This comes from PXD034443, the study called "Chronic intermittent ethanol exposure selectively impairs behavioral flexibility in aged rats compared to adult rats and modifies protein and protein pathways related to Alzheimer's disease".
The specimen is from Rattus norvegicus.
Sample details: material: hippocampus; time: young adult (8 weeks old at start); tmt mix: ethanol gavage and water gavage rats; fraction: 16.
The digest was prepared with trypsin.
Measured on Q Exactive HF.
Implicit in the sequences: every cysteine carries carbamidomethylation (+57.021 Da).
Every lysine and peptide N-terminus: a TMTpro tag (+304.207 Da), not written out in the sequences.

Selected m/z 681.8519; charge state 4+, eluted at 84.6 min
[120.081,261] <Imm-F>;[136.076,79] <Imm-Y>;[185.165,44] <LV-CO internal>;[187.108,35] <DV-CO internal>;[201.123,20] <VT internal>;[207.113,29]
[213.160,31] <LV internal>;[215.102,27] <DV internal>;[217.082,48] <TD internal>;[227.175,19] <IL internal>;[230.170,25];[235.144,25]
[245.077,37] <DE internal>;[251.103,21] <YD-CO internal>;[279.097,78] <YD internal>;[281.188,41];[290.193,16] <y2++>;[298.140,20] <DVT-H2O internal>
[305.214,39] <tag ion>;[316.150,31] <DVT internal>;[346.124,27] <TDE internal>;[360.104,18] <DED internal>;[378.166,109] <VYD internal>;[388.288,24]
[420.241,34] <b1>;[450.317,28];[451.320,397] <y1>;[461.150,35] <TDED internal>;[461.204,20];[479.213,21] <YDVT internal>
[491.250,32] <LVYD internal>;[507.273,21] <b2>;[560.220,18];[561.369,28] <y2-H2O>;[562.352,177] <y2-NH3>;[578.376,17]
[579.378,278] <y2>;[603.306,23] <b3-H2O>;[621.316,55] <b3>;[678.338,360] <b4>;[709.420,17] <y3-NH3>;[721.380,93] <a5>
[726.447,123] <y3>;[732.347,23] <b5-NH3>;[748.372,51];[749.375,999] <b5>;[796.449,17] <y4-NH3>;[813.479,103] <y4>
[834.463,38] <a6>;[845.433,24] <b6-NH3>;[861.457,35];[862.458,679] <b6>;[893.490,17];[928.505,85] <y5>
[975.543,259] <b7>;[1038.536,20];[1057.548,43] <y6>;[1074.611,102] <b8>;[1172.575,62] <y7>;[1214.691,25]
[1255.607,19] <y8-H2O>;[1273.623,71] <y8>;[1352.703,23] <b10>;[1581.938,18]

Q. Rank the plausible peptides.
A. {"DSNGAILVYDVTDEDSFQK": 0.99}

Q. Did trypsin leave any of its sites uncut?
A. It has none.

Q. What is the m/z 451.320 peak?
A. m/z 451.320 = y1; the last residue (K), charge 1+.